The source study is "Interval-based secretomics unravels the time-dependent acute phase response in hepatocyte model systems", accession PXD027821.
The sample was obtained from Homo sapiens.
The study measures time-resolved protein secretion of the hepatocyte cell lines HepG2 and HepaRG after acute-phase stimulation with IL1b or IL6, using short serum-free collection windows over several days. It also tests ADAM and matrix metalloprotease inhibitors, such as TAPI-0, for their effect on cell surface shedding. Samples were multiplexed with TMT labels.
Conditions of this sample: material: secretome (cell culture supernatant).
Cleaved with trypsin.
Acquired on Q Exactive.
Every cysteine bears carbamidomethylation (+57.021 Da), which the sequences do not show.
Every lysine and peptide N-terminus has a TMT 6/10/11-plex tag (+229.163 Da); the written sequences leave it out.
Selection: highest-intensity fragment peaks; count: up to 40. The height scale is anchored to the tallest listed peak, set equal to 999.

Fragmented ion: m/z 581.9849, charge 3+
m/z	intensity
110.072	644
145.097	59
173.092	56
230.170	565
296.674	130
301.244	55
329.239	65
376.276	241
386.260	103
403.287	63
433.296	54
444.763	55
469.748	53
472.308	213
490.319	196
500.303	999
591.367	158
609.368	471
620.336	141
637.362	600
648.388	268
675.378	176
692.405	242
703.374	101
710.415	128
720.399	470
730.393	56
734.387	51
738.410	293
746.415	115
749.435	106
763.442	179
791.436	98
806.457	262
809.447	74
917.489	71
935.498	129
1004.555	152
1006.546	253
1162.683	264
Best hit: VGNHTAEGTGTNK (high)
Modified residues: only the fixed ones | Elemental formula: C67[13C]8H124N20[15N]2O25 | From protein: Double-stranded RNA-binding protein Staufen homolog 1 (STAU1, O95793) | Position in protein: 325-337 | Taxon: Homo sapiens | Neutral mass: 1742.933 Da | Residues the ladder does not order: none
Assignments: 376.276 y1, 490.319 y2, 591.367 y3, 648.388 y4, 749.435 y5, 806.457 y6, 935.498 y7, 1006.546 y8, 329.239 b1, 386.260 b2, 500.303 b3, 637.362 b4, 738.410 b5, 809.447 b6, 469.748 b7^2+, 917.489 y7-H2O, 620.336 b4-NH3, 720.399 b5-H2O, 791.436 b6-H2O, 301.244 a1, 472.308 a3, 609.368 a4, 710.415 a5, 145.097 int TA-CO, 173.092 int TA, 110.072 H immonium, 230.170 intact tag